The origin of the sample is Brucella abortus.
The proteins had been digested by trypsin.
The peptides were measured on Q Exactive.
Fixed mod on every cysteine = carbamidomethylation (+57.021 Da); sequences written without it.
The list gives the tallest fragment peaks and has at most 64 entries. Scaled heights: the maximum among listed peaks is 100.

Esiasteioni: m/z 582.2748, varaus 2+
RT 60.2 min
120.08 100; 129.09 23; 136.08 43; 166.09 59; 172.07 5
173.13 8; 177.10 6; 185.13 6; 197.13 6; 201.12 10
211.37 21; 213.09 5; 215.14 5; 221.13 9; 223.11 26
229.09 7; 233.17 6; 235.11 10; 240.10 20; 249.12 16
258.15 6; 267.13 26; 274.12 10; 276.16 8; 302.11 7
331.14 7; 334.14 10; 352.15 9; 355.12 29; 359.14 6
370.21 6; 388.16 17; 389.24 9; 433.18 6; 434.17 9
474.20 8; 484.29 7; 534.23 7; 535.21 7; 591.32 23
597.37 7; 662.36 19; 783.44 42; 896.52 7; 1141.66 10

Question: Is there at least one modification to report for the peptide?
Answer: Yes, this peptide carries cyclisation to pyroglutamate on the N-terminus.

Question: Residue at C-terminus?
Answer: Lysine, written K.

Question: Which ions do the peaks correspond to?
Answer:
mz,ion
276.16,y2 +EK
389.24,y3 +I
591.32,y5 +AM
662.36,y6 +A
240.10,b2 +[Gln->pyro-Glu]-QQ
355.12,b3 +D
258.15,y2-H2O
274.12,int AAM
334.14,int DFA
120.08,imm. F

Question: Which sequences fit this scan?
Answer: [Gln->pyro-Glu]-QQDFAAMIEK - very high, 99%

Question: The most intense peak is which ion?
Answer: At m/z 120.08: imm. F, corresponding to the immonium ion of phenylalanine.